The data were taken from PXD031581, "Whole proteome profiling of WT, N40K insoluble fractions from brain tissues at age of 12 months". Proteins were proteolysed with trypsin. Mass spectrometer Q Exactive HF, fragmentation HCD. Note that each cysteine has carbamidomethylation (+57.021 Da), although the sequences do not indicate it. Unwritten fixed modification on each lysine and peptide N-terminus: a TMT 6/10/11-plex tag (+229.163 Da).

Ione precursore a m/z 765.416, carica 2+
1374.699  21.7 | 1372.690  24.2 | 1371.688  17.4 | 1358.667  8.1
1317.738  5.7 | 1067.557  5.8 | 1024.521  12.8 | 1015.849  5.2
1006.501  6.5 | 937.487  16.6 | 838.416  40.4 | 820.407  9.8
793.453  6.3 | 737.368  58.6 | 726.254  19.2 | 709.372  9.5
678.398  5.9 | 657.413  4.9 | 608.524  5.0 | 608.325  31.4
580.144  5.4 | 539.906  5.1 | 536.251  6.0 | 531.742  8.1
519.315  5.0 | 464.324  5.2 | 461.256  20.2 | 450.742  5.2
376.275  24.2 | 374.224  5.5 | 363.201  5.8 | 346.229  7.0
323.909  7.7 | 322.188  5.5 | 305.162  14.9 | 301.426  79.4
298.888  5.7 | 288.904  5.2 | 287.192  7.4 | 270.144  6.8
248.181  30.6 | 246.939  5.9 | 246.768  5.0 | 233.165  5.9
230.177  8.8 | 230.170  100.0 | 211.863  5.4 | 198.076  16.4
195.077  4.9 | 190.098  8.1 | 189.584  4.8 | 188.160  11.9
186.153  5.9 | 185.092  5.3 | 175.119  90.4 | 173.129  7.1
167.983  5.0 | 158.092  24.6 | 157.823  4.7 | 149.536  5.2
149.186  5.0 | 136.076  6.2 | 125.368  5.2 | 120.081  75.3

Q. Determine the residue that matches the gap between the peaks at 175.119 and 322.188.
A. Taking the difference yields 147.069, in agreement with phenylalanine (F), residue mass 147.068.

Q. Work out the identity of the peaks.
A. 120.081 F immonium, 158.092 y1-NH3, 175.119 y1, 230.170 intact tag, 287.192 b1, 305.162 y2-NH3, 322.188 y2, 346.229 a2, 374.224 b2, 461.256 b3, 608.325 b4, 709.372 a5, 737.368 b5, 793.453 y7, 820.407 b6-H2O, 838.416 b6, 937.487 b7, 1006.501 b8-H2O, 1024.521 b8

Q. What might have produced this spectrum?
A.
1) GSSFQ[Deamidated]TVSALFR	very high

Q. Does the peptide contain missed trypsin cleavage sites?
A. Count: 0.

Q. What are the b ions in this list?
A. b1, b2, b3, b4, b5, b6, b7 and b8.

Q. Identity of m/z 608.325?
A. The ion observed at m/z 608.325 is b4. It represents the first 4 residues (GSSF), charge 1+.